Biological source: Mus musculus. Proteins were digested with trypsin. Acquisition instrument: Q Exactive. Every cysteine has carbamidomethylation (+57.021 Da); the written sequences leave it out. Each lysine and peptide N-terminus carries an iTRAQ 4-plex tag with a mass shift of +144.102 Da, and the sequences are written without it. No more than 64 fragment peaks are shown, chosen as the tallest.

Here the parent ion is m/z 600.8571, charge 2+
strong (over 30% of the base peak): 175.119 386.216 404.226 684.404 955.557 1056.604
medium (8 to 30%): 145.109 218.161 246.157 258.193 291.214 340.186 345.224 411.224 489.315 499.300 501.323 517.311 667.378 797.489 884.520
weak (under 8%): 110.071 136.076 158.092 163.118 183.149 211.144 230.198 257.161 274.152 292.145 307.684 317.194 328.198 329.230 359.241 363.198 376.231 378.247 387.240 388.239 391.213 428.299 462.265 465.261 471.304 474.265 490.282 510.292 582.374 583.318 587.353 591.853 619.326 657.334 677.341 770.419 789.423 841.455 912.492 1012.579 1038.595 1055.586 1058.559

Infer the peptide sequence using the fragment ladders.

The precursor m/z of 600.8571 at charge 2+ translates to a neutral mass of 1199.700 Da.

From a start of water plus a proton (19.018), the y ions read from the C-terminal end:
y1 175.119: +156.101 = R
y3 345.224: +170.105 = possibly A + V, or G + L/I (order not shown)
y4 474.265: +129.041 = E
y5 587.353: +113.088 = L/I
y6 684.404: +97.051 = P
y7 797.489: +113.085 = L/I
y8 884.520: +87.031 = S
y9 955.557: +71.037 = A
Gap from the last y ion to MH+: 245.15 = T with the terminal +144.10

b ladder from the N-terminus, baseline proton = 1.007:
b1 246.157: +245.150 = T with the terminal +144.10
b2 317.194: +71.037 = A
b3 404.226: +87.032 = S
b4 517.311: +113.085 = L/I

These steps get as far as TASLPLE[gap 170.105]R, leaving the gaps open. Leu and Ile weigh the same, so both are written L.

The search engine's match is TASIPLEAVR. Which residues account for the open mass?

170.105 Da is AV, whose residues add up to 170.106.
Peptide mass: 1199.700 Da (calculated).

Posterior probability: 99%
Peak annotations: 145.109 whole tag | 158.092 y1-NH3 | 175.119 y1 | 183.149 internal IP-CO | 211.144 internal IP | 218.161 a1 | 246.157 b1 | 257.161 y2-NH3 | 317.194 b2 | 328.198 y3-NH3 | 340.186 internal PLE | 345.224 y3 | 376.231 a3 | 386.216 b3-H2O | 404.226 b3 | 411.224 internal PLEA | 474.265 y4 | 489.315 a4 | 499.300 b4-H2O | 510.292 internal PLEAV | 517.311 b4 | 587.353 y5 | 591.853 prec-H2O²⁺ | 667.378 y6-NH3 | 684.404 y6 | 797.489 y7 | 884.520 y8 | 955.557 y9